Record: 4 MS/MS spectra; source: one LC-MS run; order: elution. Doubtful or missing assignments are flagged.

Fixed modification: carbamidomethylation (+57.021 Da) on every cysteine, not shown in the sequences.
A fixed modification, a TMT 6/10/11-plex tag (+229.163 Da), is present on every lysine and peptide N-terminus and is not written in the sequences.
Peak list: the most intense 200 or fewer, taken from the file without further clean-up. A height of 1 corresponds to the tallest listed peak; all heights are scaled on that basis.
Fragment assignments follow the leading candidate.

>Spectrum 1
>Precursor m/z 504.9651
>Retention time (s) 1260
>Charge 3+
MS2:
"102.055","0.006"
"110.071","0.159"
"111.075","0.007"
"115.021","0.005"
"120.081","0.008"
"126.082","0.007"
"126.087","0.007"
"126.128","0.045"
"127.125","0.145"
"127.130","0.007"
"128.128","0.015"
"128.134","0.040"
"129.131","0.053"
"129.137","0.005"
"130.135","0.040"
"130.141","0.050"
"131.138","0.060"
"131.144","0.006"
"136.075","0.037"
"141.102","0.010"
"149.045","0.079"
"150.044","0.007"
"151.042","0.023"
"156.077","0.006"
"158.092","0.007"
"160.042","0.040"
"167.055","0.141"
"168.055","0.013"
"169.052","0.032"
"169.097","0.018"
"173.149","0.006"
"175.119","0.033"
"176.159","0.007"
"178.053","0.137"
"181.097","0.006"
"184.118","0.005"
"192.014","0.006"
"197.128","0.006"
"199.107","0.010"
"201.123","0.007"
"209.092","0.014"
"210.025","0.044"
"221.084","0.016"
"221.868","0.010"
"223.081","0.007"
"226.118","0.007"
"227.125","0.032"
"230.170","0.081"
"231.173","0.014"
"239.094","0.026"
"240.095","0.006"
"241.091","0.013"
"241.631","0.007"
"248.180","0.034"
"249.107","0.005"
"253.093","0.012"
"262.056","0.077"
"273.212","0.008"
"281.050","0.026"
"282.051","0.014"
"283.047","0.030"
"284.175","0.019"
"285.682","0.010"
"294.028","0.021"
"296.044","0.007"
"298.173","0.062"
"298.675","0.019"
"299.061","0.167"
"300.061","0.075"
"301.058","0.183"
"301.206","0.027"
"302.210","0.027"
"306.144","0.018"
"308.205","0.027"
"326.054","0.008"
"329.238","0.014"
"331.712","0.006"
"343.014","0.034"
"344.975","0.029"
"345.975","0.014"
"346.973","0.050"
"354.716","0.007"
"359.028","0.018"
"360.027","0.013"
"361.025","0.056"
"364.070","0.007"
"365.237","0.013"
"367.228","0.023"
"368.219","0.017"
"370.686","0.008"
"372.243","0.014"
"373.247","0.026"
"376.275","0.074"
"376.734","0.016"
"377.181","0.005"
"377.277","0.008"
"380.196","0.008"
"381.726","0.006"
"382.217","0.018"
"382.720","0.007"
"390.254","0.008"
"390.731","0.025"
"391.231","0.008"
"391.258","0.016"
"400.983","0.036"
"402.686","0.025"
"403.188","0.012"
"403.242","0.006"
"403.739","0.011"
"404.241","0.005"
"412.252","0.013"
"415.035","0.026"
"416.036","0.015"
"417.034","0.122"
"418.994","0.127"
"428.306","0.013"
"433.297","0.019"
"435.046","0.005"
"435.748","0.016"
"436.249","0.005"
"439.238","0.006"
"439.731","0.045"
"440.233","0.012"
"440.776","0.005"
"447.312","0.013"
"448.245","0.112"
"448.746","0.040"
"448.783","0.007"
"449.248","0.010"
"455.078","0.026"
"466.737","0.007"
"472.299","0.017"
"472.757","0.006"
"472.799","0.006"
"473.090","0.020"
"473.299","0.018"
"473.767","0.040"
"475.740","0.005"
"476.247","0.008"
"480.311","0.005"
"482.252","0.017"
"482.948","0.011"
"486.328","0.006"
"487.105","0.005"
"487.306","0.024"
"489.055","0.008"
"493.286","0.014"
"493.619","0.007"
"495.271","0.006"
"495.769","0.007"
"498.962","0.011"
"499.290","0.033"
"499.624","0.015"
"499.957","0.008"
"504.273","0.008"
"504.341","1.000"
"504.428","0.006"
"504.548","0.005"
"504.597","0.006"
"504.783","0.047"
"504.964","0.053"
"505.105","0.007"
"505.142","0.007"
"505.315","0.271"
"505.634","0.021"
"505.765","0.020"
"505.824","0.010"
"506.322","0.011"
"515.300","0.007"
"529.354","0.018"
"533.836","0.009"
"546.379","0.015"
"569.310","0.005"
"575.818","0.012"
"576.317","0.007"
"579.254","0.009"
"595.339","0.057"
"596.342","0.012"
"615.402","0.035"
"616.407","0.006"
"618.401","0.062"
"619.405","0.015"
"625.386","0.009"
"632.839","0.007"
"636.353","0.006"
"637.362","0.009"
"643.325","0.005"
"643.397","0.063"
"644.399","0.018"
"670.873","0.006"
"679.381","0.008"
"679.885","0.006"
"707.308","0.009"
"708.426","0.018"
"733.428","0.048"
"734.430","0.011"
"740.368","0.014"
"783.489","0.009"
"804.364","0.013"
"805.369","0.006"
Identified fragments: none made
Sequence: not identified

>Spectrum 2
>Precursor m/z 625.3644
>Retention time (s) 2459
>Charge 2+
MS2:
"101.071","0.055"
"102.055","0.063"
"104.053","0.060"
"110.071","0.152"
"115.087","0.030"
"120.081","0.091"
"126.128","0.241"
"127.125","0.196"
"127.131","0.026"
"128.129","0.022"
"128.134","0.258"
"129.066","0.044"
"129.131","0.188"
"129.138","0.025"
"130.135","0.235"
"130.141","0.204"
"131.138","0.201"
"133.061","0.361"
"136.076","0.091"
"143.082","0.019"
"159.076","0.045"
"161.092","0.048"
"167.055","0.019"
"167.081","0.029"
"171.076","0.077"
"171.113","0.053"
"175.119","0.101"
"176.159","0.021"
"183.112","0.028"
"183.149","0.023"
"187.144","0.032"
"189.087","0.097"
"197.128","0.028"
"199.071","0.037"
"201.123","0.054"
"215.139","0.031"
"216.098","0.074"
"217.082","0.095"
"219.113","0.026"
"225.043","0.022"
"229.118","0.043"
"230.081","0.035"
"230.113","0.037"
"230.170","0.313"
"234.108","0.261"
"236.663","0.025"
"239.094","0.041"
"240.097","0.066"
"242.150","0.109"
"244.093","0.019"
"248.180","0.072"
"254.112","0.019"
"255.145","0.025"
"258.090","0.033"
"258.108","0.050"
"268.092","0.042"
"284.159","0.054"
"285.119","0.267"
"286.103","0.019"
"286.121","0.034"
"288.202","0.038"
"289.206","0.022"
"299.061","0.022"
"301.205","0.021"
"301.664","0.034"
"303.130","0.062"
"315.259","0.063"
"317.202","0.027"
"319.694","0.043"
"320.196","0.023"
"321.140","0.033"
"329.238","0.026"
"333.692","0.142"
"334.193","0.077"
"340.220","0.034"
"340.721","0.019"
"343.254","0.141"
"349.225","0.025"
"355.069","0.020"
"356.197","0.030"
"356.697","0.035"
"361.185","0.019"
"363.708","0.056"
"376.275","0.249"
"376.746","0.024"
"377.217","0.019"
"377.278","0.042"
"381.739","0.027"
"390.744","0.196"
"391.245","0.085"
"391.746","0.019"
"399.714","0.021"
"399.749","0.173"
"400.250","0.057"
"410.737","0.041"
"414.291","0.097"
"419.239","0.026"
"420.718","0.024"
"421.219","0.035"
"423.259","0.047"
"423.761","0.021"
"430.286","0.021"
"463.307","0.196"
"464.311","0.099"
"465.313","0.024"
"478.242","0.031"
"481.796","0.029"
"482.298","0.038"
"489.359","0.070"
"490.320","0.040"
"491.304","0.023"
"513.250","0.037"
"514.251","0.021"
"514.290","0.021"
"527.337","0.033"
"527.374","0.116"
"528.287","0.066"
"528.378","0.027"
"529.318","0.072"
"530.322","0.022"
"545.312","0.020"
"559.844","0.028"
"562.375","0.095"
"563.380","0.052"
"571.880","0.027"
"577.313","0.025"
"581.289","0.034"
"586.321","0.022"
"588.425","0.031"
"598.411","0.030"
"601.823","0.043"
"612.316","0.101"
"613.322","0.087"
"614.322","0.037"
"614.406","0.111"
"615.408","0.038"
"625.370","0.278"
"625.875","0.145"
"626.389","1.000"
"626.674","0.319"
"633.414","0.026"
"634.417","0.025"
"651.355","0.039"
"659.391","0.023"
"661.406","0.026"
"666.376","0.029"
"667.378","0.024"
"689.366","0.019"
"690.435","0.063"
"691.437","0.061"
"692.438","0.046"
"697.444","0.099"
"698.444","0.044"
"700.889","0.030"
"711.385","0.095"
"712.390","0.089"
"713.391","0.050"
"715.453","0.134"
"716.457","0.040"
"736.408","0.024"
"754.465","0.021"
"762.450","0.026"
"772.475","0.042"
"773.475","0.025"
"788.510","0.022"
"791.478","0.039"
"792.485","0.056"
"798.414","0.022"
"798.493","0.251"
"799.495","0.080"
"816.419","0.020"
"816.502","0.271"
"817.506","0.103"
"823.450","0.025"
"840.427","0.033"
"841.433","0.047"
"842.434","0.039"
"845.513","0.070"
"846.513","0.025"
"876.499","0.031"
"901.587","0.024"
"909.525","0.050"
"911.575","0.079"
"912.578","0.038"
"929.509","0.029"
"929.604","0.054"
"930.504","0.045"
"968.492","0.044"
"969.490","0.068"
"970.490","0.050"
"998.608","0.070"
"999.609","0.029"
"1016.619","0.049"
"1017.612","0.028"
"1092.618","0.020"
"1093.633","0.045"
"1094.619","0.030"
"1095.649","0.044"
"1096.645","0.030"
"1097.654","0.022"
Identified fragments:
133.061: y1
230.170: whole tag
816.502: b6
234.108: y2
128.134: reporter ion
798.493: b6-H2O
126.128: reporter ion
130.135: reporter ion
130.141: reporter ion
131.138: reporter ion
127.125: reporter ion
129.131: reporter ion
343.254: b1
715.453: b5
527.374: b3
614.406: b4
817.506: b6 iso1
697.444: b5-H2O
414.291: b2
217.082: y2-NH3
799.495: b6-H2O iso1
911.575: b7-H2O
216.098: y2-H2O
998.608: b8-H2O
315.259: a1
303.130: y3-H2O
1016.619: b8
698.444: b5-H2O iso1
716.457: b5 iso1
912.578: b7-H2O iso1
615.408: b4 iso1
321.140: y3
999.609: b8-H2O iso1
528.378: b3 iso1
127.131: reporter ion
129.138: reporter ion
128.129: reporter ion
788.510: a6
Sequence: IALSTTLSTN (0.99)

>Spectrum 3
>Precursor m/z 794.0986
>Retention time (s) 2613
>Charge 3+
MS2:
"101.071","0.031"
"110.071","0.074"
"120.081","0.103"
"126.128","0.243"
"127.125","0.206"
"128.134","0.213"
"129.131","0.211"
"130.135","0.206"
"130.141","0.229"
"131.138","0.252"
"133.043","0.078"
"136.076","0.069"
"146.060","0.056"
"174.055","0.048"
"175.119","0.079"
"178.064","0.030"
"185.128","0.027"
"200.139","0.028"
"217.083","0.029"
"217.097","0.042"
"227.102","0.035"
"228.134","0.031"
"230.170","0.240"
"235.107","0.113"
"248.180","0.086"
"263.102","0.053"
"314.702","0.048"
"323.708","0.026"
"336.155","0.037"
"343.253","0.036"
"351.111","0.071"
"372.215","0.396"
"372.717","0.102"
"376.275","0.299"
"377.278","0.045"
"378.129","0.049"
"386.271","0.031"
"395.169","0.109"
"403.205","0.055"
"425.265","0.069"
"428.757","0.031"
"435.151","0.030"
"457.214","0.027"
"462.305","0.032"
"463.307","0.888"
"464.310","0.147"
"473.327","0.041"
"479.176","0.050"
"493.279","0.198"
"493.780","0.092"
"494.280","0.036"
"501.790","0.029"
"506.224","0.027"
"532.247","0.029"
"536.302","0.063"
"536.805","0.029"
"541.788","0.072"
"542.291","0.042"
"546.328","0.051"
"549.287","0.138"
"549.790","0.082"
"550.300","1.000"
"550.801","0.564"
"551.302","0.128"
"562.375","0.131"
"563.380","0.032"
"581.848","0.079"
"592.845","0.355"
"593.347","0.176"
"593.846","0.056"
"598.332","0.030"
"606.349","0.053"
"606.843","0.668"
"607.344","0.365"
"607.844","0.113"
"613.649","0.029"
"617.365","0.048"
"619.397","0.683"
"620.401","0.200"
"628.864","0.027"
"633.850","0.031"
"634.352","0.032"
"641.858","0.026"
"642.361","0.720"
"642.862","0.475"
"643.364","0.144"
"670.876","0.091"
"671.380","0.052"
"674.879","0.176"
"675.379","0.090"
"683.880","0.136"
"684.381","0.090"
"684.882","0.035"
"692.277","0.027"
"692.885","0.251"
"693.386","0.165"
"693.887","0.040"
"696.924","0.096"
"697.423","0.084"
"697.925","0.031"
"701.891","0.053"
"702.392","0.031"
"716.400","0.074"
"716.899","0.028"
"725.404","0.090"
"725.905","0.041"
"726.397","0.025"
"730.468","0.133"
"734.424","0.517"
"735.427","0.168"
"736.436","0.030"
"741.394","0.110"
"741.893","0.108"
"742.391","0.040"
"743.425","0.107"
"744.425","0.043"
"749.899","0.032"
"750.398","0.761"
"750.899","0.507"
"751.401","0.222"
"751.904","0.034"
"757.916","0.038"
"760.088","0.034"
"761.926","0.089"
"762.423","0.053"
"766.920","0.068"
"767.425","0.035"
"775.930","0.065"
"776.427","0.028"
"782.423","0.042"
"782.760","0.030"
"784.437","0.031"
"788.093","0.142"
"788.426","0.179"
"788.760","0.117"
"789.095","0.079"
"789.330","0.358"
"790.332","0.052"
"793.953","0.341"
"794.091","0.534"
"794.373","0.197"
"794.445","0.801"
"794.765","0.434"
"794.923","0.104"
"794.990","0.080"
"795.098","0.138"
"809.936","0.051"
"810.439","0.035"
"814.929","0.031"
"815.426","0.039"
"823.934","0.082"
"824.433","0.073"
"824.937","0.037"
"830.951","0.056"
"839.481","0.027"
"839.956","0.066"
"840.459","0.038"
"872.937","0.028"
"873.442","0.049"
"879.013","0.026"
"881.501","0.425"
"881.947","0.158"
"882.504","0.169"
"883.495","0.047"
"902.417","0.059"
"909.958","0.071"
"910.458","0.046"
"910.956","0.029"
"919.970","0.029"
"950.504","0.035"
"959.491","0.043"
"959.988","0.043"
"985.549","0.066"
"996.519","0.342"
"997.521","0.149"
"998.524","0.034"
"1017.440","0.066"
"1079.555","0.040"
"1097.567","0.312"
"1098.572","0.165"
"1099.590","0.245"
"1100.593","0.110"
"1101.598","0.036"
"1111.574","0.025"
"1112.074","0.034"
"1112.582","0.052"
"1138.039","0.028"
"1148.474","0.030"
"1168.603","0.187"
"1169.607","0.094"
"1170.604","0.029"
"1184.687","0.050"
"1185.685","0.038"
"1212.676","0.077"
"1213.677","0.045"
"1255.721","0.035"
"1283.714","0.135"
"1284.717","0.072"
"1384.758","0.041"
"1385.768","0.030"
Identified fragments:
550.300: b7++
463.307: y2
750.398: b11++
642.361: b9++
619.397: y4
606.843: b8++
550.801: b7++ iso1
794.091: p+++
734.424: y5
750.899: b11++ iso1
642.862: b9++ iso1
372.215: b4++
607.344: b8++ iso1
996.519: y7
1097.567: y8
376.275: y1
131.138: reporter ion
692.885: b10++
1099.590: b7
126.128: reporter ion
230.170: whole tag
130.141: reporter ion
751.401: b11++ iso2
128.134: reporter ion
129.131: reporter ion
127.125: reporter ion
130.135: reporter ion
620.401: y4 iso1
493.279: b6++
1168.603: y9
788.426: p-H2O+++ iso1
735.427: y5 iso1
693.386: b10++ iso1
1098.572: y8 iso1
997.521: y7 iso1
464.310: y2 iso1
643.364: b9++ iso2
788.093: p-H2O+++
549.287: y8++
683.880: b10-H2O++
1283.714: b9
562.375: y3
551.302: b7++ iso2
788.760: p-H2O+++ iso2
607.844: b8++ iso2
235.107: internal N[Deamidated]F-CO
1100.593: b7 iso1
741.394: b11-H2O++
741.893: b11-H2O++ iso1
743.425: b4
120.081: immonium F
372.717: b4++ iso1
1169.607: y9 iso1
493.780: b6++ iso1
684.381: b10-H2O++ iso1
549.790: y8++ iso1
823.934: b12++
789.095: p-H2O+++ iso3
1212.676: b8
824.433: b12++ iso1
541.788: b7-NH3++
1284.717: b9 iso1
909.958: b14++
985.549: b6
263.102: internal N[Deamidated]F
479.176: internal TN[Deamidated]FD
1184.687: a8
873.442: b13-NH3++ iso1
378.129: internal N[Deamidated]FD
314.702: b3++
910.458: b14++ iso1
1213.677: b8 iso1
377.278: y1 iso1
959.988: b15++ iso1
959.491: b15++
744.425: b4 iso1
542.291: b7-NH3++ iso1
1384.758: b10
693.887: b10++ iso2
742.391: b11-H2O++ iso2
1079.555: y8-H2O
815.426: b12-NH3++
1185.685: a8 iso1
824.937: b12++ iso2
494.280: b6++ iso2
1101.598: b7 iso2
1255.721: a9
684.882: b10-H2O++ iso2
998.524: y7 iso2
751.904: b11++ iso3
634.352: b9-NH3++ iso1
563.380: y3 iso1
386.271: b1
428.757: b5++
633.850: b9-NH3++
814.929: b12-H2O++
228.134: internal NI
1385.768: b10 iso1
435.151: internal N[Deamidated]FDG
736.436: y5 iso2
598.332: b8-NH3++
217.083: internal TN[Deamidated]
1170.604: y9 iso2
910.956: b14++ iso2
200.139: internal NI-CO
872.937: b13-NH3++
839.481: b5-NH3
185.128: internal IA
726.397: b4-NH3
Sequence: RLEDLENIATN[Deamidated]FDGVSK (0.99)

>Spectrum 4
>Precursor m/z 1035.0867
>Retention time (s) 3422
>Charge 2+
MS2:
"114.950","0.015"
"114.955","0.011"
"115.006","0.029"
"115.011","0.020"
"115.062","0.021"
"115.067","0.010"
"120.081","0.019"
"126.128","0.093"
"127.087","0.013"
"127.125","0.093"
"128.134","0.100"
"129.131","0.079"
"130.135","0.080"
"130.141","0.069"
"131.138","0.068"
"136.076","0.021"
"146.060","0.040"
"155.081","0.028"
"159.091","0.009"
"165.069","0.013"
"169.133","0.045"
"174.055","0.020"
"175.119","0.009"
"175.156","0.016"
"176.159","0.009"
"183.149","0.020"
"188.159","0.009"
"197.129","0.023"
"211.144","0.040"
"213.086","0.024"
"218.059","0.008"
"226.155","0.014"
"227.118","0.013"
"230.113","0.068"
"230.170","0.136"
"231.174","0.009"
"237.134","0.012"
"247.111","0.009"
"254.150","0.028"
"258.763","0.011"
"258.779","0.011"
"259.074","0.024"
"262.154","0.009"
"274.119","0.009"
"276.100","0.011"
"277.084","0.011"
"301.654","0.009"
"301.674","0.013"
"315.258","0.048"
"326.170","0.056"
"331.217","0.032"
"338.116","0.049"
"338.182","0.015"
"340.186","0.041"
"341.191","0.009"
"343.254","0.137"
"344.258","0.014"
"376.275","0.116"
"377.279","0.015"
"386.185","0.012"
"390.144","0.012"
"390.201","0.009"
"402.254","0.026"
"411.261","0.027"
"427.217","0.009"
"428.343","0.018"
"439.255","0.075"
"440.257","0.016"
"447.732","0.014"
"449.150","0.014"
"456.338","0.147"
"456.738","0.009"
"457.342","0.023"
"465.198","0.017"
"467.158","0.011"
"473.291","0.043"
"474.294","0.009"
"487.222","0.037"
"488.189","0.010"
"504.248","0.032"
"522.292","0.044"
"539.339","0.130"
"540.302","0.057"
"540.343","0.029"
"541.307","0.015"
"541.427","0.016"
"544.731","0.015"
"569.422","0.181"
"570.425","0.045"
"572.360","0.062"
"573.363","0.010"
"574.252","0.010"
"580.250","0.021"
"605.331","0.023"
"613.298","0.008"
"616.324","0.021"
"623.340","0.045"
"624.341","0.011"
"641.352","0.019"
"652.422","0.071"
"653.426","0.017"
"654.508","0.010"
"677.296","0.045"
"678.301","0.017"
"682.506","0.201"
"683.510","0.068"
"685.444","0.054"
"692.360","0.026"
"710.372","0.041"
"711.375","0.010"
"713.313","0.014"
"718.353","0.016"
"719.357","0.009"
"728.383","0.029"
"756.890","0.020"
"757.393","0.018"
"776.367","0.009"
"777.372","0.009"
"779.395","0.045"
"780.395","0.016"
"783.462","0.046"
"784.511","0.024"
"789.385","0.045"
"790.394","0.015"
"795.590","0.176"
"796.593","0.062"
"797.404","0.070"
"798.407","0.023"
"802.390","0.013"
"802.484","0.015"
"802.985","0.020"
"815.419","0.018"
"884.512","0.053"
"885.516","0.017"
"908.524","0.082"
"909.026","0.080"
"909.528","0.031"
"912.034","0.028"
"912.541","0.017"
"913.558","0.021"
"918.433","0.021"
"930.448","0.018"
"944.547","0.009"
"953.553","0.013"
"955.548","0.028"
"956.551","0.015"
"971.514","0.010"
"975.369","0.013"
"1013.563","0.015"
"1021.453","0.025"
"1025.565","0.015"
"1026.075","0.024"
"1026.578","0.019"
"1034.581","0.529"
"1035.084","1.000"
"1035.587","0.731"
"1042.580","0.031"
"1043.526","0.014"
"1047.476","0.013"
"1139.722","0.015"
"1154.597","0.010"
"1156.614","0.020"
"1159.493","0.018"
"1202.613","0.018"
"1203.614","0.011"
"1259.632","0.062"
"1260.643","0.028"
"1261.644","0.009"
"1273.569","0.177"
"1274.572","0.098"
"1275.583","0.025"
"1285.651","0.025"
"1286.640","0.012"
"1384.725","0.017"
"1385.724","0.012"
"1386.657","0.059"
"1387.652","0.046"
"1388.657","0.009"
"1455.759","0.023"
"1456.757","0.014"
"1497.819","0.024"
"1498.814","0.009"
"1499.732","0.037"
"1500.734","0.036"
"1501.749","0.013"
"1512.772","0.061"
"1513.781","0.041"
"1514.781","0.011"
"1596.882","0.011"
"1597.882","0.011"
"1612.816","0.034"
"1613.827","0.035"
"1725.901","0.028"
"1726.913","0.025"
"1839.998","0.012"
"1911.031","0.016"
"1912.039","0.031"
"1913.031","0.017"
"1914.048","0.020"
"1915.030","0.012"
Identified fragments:
1035.084: p++
1035.587: p++ iso1
230.170: whole tag
128.134: reporter ion
126.128: reporter ion
127.125: reporter ion
130.135: reporter ion
129.131: reporter ion
130.141: reporter ion
131.138: reporter ion
572.360: b4
685.444: b5
473.291: b3
331.217: b1
912.034: b16++
402.254: b2
1285.651: y12
1497.819: y14
1026.075: p-H2O++
784.511: b6
913.558: b7
616.324: y6
1156.614: y11
1026.578: p-H2O++ iso1
930.448: y9
912.541: b16++ iso1
1384.725: y13
1139.722: b9
1043.526: y10
802.390: y8
386.185: y3-NH3
1385.724: y13 iso1
1597.882: y15 iso1
1596.882: y15
573.363: b4 iso1
1498.814: y14 iso1
231.174: whole tag iso1
474.294: b3 iso1
247.111: y2
Sequence: TAAVLVELIQGEGGVRPM (0.90)

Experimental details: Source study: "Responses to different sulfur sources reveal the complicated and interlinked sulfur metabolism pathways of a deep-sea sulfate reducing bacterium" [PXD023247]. The sample originates from Oceanidesulfovibrio marinus. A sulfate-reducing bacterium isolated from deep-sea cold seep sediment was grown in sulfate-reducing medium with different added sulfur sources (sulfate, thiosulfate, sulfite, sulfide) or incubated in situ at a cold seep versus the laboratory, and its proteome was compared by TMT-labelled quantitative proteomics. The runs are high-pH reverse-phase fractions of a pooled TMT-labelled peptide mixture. Peptides were generated by digestion with trypsin. Recorded with HCD fragmentation (instrument: Q Exactive Plus).